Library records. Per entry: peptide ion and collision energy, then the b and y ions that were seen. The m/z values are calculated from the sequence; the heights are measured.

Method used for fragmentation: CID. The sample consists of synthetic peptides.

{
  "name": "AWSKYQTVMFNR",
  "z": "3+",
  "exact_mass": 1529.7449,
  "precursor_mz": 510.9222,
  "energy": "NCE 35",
  "mass_to_charge": [964.489, 865.420, 767.387, 764.373, 730.361, 666.339, 637.322, 593.805, 567.271, 548.268, 482.748, 473.251, 436.230, 433.214, 384.197, 382.690, 333.673, 289.162, 284.139, 258.124],
  "ab": [3.0, 4.0, 2.0, 1.0, 3.0, 5.0, 100.0, 3.0, 44.0, 4.0, 13.0, 1.0, 17.0, 5.0, 2.0, 1.0, 3.0, 1.0, 5.0, 19.0],
  "ann": ["b8", "b7", "y6", "b6", "y11^2+", "y5", "y10^2+", "y9^2+", "y4", "b9^2+", "b8^2+", "b4", "y3", "b7^2+", "y6^2+", "b6^2+", "y5^2+", "y2", "y4^2+", "b2"]
}

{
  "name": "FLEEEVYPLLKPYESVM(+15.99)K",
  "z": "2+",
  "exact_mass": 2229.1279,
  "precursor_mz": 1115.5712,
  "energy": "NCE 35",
  "mass_to_charge": [1936.994, 1837.926, 1750.894, 1711.898, 1621.851, 1582.855, 1483.786, 1361.735, 1320.723, 1233.640, 1223.670, 1120.556, 1042.518, 1007.472, 997.502, 985.495, 969.001, 920.974, 910.419, 869.407, 856.452, 811.429, 791.931, 772.355, 747.356, 742.397, 729.898, 660.865, 648.288, 609.291, 519.245, 480.249, 390.202],
  "ab": [7.0, 1.0, 7.0, 2.0, 1.0, 8.0, 41.0, 3.0, 100.0, 15.0, 4.0, 3.0, 3.0, 2.0, 27.0, 8.0, 2.0, 8.0, 16.0, 34.0, 5.0, 5.0, 2.0, 1.0, 12.0, 3.0, 1.0, 2.0, 6.0, 2.0, 3.0, 5.0, 4.0],
  "ann": ["b16", "b15", "b14", "y14", "b13", "y13", "y12", "b11", "y11", "b10", "y10", "b9", "b17^2+", "b8", "y8", "y16^2+", "b16^2+", "y15^2+", "b7", "y7", "y14^2+", "b13^2+", "y13^2+", "y6", "b6", "y12^2+", "b12^2+", "y11^2+", "b5", "y5", "b4", "y4", "b3"]
}

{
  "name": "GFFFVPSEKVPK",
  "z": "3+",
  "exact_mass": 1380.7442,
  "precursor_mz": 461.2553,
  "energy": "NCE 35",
  "mass_to_charge": [589.334, 515.800, 442.266, 392.732, 352.166, 205.097],
  "ab": [100.0, 30.0, 7.0, 2.0, 5.0, 8.0],
  "ann": ["y10^2+", "y9^2+", "y8^2+", "y7^2+", "b3", "b2"]
}

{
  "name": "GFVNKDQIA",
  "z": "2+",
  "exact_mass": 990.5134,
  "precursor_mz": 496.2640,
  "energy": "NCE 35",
  "mass_to_charge": [902.473, 789.389, 787.431, 688.362, 661.330, 574.320, 546.303, 467.753, 451.740, 446.225, 418.208, 395.198, 394.219, 331.198, 304.166, 205.097, 203.139],
  "ab": [2.0, 25.0, 12.0, 18.0, 3.0, 4.0, 6.0, 12.0, 100.0, 4.0, 4.0, 7.0, 16.0, 1.0, 7.0, 8.0, 5.0],
  "ann": ["b8", "b7", "y7", "y6", "b6", "y5", "b5", "y8^2+", "b8^2+", "y4", "b4", "b7^2+", "y7^2+", "y3", "b3", "b2", "y2"]
}

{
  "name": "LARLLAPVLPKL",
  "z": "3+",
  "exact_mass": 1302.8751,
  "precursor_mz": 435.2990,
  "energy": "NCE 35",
  "mass_to_charge": [834.556, 737.492, 666.455, 638.435, 595.903, 586.898, 569.402, 567.398, 560.384, 474.324, 470.334, 454.314, 425.792, 417.782, 369.250, 368.247, 357.250, 341.230, 333.731, 319.721, 235.670, 132.102],
  "ab": [2.0, 3.0, 13.0, 42.0, 2.0, 7.0, 6.0, 3.0, 2.0, 8.0, 10.0, 1.0, 10.0, 18.0, 10.0, 15.0, 15.0, 1.0, 100.0, 8.0, 1.0, 1.0],
  "ann": ["b8", "y7", "y6", "b6", "y11^2+", "b11^2+", "y5", "b5", "y10^2+", "b9^2+", "y4", "b4", "y8^2+", "b8^2+", "y7^2+", "b7^2+", "y3", "b3", "y6^2+", "b6^2+", "y4^2+", "y1"]
}

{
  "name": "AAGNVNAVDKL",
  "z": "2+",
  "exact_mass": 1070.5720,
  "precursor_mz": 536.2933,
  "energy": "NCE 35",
  "mass_to_charge": [940.485, 929.505, 872.484, 812.390, 758.441, 697.363, 659.372, 598.294, 545.329, 527.257, 500.775, 474.292, 470.746, 465.256, 436.745, 413.214, 379.724, 375.224, 330.190, 314.146, 273.168, 260.197, 200.103],
  "ab": [18.0, 64.0, 16.0, 47.0, 34.0, 40.0, 100.0, 14.0, 36.0, 70.0, 29.0, 33.0, 59.0, 51.0, 5.0, 38.0, 2.0, 52.0, 3.0, 12.0, 1.0, 19.0, 3.0],
  "ann": ["b10", "y9", "y8", "b9", "y7", "b8", "y6", "b7", "y5", "b6", "y10^2+", "y4", "b10^2+", "y9^2+", "y8^2+", "b5", "y7^2+", "y3", "y6^2+", "b4", "y5^2+", "y2", "b3"]
}

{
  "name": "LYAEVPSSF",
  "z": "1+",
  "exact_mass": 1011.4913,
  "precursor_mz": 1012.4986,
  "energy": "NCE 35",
  "mass_to_charge": [847.420, 760.388, 736.351, 673.356, 665.314, 576.303, 536.271, 477.234, 437.203, 348.192, 340.150],
  "ab": [32.0, 4.0, 5.0, 3.0, 2.0, 47.0, 10.0, 7.0, 100.0, 2.0, 1.0],
  "ann": ["b8", "b7", "y7", "b6", "y6", "b5", "y5", "b4", "y4", "b3", "y3"]
}

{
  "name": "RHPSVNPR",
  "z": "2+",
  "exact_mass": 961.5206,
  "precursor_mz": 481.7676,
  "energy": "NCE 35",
  "mass_to_charge": [806.427, 788.416, 691.363, 669.368, 577.320, 572.315, 485.283, 403.717, 394.712, 391.220, 386.215, 346.185, 335.188, 294.167, 289.164, 272.172, 243.145, 175.119],
  "ab": [100.0, 12.0, 46.0, 72.0, 8.0, 6.0, 1.0, 22.0, 16.0, 7.0, 10.0, 12.0, 6.0, 13.0, 1.0, 15.0, 2.0, 8.0],
  "ann": ["y7", "b7", "b6", "y6", "b5", "y5", "y4", "y7^2+", "b7^2+", "b3", "y3", "b6^2+", "y6^2+", "b2", "b5^2+", "y2", "y4^2+", "y1"]
}

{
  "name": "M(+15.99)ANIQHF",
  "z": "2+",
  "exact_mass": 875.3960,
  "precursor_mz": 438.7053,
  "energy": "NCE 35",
  "mass_to_charge": [729.368, 711.324, 658.331, 574.265, 544.288, 446.207, 431.204, 365.188, 356.166, 333.123, 329.669, 303.145, 272.648, 219.080, 166.086],
  "ab": [19.0, 12.0, 100.0, 17.0, 54.0, 19.0, 35.0, 52.0, 52.0, 32.0, 5.0, 54.0, 2.0, 66.0, 16.0],
  "ann": ["y6", "b6", "y5", "b5", "y4", "b4", "y3", "y6^2+", "b6^2+", "b3", "y5^2+", "y2", "y4^2+", "b2", "y1"]
}

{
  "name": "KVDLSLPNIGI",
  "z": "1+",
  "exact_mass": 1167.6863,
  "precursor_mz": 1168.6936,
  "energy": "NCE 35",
  "mass_to_charge": [1037.599, 980.578, 867.493, 826.503, 753.451, 713.419, 656.398, 626.387, 543.314, 513.303, 456.282],
  "ab": [19.0, 100.0, 12.0, 6.0, 8.0, 2.0, 77.0, 11.0, 4.0, 25.0, 3.0],
  "ann": ["b10", "b9", "b8", "y8", "b7", "y7", "b6", "y6", "b5", "y5", "b4"]
}

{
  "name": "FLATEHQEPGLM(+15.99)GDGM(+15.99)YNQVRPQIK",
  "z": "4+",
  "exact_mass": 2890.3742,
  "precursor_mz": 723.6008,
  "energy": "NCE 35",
  "mass_to_charge": [1223.605, 1110.521, 968.474, 956.447, 919.948, 915.763, 915.443, 891.437, 877.748, 873.877, 854.069, 834.895, 827.405, 820.386, 803.032, 777.372, 771.848, 761.378, 732.867, 699.346, 689.000, 685.824, 675.353, 646.843, 641.409, 613.634, 612.306, 594.627, 573.325, 562.287, 556.933, 555.764, 527.254, 485.308, 478.727, 332.197, 261.160],
  "ab": [4.0, 3.0, 10.0, 24.0, 3.0, 3.0, 3.0, 2.0, 76.0, 1.0, 13.0, 39.0, 7.0, 3.0, 3.0, 4.0, 3.0, 38.0, 3.0, 2.0, 3.0, 19.0, 10.0, 100.0, 2.0, 5.0, 14.0, 5.0, 1.0, 1.0, 14.0, 5.0, 2.0, 1.0, 2.0, 1.0, 4.0],
  "ann": ["b11", "b10", "y17^2+", "b8", "y16^2+", "b24^3+", "y24^3+", "y15^2+", "y23^3+", "b16^2+", "y22^3+", "y14^2+", "b7", "y21^3+", "b21^3+", "y20^3+", "b14^2+", "y13^2+", "y12^2+", "b6", "y18^3+", "b12^2+", "y11^2+", "y10^2+", "y5", "y16^3+", "b11^2+", "y15^3+", "y9^2+", "b5", "y14^3+", "b10^2+", "b9^2+", "y4", "b8^2+", "b3", "b2"]
}

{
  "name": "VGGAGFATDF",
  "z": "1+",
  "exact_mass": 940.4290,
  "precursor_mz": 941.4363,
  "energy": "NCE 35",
  "mass_to_charge": [842.368, 785.346, 776.357, 728.325, 661.330, 657.288, 600.266, 560.283, 489.246, 453.198, 382.161],
  "ab": [9.0, 27.0, 100.0, 5.0, 12.0, 13.0, 6.0, 20.0, 20.0, 3.0, 2.0],
  "ann": ["y9", "y8", "b9", "y7", "b8", "y6", "y5", "b7", "b6", "y4", "y3"]
}

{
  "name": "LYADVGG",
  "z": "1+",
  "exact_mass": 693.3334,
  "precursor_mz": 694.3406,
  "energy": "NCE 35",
  "mass_to_charge": [619.309, 562.287, 463.219, 418.193, 348.192, 347.156, 277.155],
  "ab": [28.0, 100.0, 15.0, 6.0, 2.0, 3.0, 3.0],
  "ann": ["b6", "b5", "b4", "y5", "b3", "y4", "b2"]
}

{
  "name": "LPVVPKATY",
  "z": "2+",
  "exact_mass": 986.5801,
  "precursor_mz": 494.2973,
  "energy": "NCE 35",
  "mass_to_charge": [874.503, 806.513, 777.451, 705.466, 678.382, 579.314, 437.755, 409.281, 403.760, 310.213, 290.160, 283.129, 211.144, 182.081],
  "ab": [3.0, 4.0, 24.0, 2.0, 18.0, 43.0, 100.0, 14.0, 2.0, 8.0, 1.0, 2.0, 8.0, 3.0],
  "ann": ["y8", "b8", "y7", "b7", "y6", "y5", "y8^2+", "b4", "b8^2+", "b3", "y5^2+", "y2", "b2", "y1"]
}